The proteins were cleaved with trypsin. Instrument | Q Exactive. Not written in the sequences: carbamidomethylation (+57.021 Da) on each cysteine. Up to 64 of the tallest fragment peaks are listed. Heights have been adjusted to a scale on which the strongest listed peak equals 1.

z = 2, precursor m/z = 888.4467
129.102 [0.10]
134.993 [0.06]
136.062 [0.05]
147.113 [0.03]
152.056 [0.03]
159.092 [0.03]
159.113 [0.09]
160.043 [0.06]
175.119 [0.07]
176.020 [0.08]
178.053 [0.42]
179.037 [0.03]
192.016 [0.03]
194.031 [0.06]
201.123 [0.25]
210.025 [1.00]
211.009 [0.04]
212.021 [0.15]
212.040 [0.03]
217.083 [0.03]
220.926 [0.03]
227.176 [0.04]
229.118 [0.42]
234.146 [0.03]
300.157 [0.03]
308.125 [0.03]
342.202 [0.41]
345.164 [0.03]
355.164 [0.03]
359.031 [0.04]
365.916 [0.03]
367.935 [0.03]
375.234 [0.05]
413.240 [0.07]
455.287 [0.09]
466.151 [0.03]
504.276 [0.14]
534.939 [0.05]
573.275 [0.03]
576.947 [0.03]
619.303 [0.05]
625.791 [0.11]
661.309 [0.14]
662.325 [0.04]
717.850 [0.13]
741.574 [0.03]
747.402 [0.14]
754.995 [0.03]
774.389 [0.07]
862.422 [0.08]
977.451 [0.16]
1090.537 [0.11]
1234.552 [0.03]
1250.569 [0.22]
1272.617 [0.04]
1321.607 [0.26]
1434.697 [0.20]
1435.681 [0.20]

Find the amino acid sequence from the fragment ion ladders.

The precursor ion (m/z 888.4467, charge 2+) has a neutral mass of 1774.879 Da.

From a start of water plus a proton (19.018), the y ions read from the C-terminal end:
y1 175.119: +156.101 = R
y3 375.234: +200.115 = possibly L/I + S, or T + V (order not shown)
y4 504.276: +129.042 = E
y5 619.303: +115.027 = D
y6 747.402: +128.099 = K
y7 862.422: +115.020 = D
y8 977.451: +115.029 = D
y9 1090.537: +113.086 = L/I
y10 1250.569: +160.032 = C(+57.02)
y11 1321.607: +71.038 = A
y12 1434.697: +113.090 = L/I
What is left from the last y ion to MH+: 341.19 = an unresolved gap

Beginning at a proton (1.007), read the b ions from the N-terminus:
b2 229.118: +228.111 = possibly D + L/I, or E + V, or M + P (order not shown)
b3 342.202: +113.084 = L/I
b4 455.287: +113.085 = L/I
b(n) 1272.617: +817.330 = an unresolved gap

So far the sequence reads <228.111>LLACLDDKDE<200.115>R, with masses in place of the unread parts. L = Leu or Ile.

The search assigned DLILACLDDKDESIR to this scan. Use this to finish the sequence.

The gap of 228.111 is DL, calculated 228.111.
The gap of 200.115 is SI, calculated 200.116.
Calculated mass 1774.877 Da; observed 1774.879 Da.

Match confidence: 99%
Fragment annotation:
| m/z | ion |
|---|---|
| 175.119 | y1 +R |
| 375.234 | y3 +SI |
| 504.276 | y4 +E |
| 619.303 | y5 +D |
| 747.402 | y6 +K |
| 862.422 | y7 +D |
| 977.451 | y8 +D |
| 1090.537 | y9 +L |
| 1250.569 | y10 +C |
| 625.791 | y10++ |
| 1321.607 | y11 +A |
| 661.309 | y11++ |
| 1434.697 | y12 +L |
| 717.850 | y12++ |
| 774.389 | y13++ +I |
| 229.118 | b2 +DL |
| 342.202 | b3 +I |
| 455.287 | b4 +L |
| 1272.617 | b11 |
| 201.123 | a2 |
| 217.083 | internal ES |
| 227.176 | internal LI |